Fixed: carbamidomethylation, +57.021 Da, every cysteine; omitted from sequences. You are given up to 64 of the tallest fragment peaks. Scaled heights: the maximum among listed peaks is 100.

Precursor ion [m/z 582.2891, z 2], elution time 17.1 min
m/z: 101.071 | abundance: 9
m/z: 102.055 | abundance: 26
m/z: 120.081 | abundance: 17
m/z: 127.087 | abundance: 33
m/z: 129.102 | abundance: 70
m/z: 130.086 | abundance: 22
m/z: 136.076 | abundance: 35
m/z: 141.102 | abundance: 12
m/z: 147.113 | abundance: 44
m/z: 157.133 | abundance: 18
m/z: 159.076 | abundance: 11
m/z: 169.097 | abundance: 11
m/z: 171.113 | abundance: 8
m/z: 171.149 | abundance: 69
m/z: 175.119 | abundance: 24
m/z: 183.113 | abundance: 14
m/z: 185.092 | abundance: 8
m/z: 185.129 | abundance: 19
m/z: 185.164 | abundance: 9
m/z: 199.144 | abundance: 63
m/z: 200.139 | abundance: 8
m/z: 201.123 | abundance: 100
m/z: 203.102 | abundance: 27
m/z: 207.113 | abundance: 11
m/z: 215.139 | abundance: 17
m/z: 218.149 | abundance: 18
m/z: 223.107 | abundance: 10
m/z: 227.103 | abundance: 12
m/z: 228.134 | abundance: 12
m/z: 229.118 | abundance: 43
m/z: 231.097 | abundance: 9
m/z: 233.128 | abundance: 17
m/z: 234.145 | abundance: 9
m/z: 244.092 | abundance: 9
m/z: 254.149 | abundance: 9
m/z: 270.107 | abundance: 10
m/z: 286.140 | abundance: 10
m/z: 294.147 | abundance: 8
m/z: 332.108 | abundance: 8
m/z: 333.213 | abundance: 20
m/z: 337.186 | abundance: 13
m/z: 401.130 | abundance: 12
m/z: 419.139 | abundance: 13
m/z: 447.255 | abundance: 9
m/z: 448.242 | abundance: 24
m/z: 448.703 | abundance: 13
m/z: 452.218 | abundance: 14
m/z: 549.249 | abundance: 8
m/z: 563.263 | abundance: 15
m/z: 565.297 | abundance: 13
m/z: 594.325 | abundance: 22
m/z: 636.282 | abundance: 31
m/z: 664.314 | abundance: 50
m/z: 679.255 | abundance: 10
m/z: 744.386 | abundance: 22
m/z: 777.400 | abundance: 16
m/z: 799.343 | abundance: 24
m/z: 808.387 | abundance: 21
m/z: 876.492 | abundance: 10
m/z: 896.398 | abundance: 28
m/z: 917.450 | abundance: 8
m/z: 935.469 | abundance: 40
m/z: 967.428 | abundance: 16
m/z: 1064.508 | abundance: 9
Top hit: VEGTITDDSVK - 90%
Modified residues: none; Molecular formula: C48H82N12O21; Calculated mass: 1162.5717 Da; Backbone bonds with an ion: 9 of 10; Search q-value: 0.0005; Measured neutral mass: 1162.564 Da
Ion assignments:
102.055  E immonium
129.102  y1-H2O
130.086  y1-NH3
147.113  y1
201.123  a2
229.118  b2
286.140  b3
332.108  internal TDD
333.213  y3
419.139  internal TDDS
448.242  y4
563.263  y5
664.314  y6
777.400  y7
917.450  y9-H2O
935.469  y9
1064.508  y10

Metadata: The sample was prepared from Phaeodactylum tricornutum. Recorded for this sample: strain: Pt1 CCMP2561; material: cells; time: 7 days. Peptides were generated by digestion with trypsin. Measured on Q Exactive HF (HCD).